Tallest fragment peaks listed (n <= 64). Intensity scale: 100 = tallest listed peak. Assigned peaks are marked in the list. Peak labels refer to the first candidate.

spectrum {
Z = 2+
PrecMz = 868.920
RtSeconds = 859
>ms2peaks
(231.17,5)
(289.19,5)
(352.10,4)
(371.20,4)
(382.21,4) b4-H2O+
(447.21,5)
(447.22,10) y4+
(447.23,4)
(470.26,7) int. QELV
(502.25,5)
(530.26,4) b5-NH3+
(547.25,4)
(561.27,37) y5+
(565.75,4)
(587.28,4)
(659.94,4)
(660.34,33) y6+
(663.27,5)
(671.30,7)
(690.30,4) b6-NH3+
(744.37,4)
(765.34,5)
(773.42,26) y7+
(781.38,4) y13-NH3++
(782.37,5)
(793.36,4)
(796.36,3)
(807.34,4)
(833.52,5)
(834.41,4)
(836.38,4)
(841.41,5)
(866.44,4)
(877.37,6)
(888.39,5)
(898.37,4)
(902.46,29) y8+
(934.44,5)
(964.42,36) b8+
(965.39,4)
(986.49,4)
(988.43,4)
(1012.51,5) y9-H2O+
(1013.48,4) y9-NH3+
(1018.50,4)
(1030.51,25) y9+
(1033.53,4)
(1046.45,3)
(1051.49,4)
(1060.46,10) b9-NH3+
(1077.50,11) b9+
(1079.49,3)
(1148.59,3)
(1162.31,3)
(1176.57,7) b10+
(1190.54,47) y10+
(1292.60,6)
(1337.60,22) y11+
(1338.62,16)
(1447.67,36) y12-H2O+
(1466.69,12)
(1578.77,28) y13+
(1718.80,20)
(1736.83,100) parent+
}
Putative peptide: ASLQFC[Carbamidomethyl]QELVNDQGK (0.99)
Modifications: carbamidomethylation on C6
Molecular formula: C73H117N21O26S
Calculated mass: 1735.8199 Da
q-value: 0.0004
Order not fixed by the main ion series: A1-S2, L3-Q4, D12-K15

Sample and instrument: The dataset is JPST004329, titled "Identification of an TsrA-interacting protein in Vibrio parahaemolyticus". The sample: organism: Vibrio parahaemolyticus; strain: RIMD2210633. The peptides come from proteins digested with trypsin.